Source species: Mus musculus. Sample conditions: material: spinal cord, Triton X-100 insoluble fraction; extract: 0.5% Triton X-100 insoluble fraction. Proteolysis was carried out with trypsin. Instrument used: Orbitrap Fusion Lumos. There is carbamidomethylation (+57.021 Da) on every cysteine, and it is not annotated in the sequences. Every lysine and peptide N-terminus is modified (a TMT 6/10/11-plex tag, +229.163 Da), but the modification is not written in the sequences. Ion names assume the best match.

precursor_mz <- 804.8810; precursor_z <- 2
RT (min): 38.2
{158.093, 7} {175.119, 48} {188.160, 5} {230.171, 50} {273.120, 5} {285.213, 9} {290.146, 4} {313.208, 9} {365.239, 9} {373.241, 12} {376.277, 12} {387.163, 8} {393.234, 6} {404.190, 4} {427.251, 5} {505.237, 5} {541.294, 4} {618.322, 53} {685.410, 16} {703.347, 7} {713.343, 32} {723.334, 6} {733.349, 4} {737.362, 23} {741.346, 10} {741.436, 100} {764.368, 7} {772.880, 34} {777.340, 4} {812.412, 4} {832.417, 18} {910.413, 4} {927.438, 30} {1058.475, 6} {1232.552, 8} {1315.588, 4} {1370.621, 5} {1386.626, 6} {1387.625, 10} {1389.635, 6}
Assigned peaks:
- 175.12: y1+
- 290.15: y2+
- 404.19: y3+
- 505.24: y4+
- 618.32: y5+
- 733.35: y6+
- 832.42: y7+
- 1232.55: y11+
- 777.34: b5+
- 158.09: y1-NH3+
- 273.12: y2-NH3+
- 387.16: y3-NH3+
- 427.25: b2-CH4SO+
- 541.29: b3-CH4SO+
- 713.34: b5-CH4SO+
- 812.41: b6-CH4SO+
- 927.44: b7-CH4SO+
- 772.88: p-CH4SO++
- 230.17: whole tag
Peptide: M[Oxidation]NNGDVDLTNDR (almost certain, 99%)
Elemental formula: C60[13C]4H106N19[15N]O26S
Theoretical neutral mass: 1607.7412 Da
Precursor error: +3.9 ppm
Matched intensity: 55%
From protein: Contactin-1 (Cntn1, P12960)
Protein positions: 79-90
Organism: Mus musculus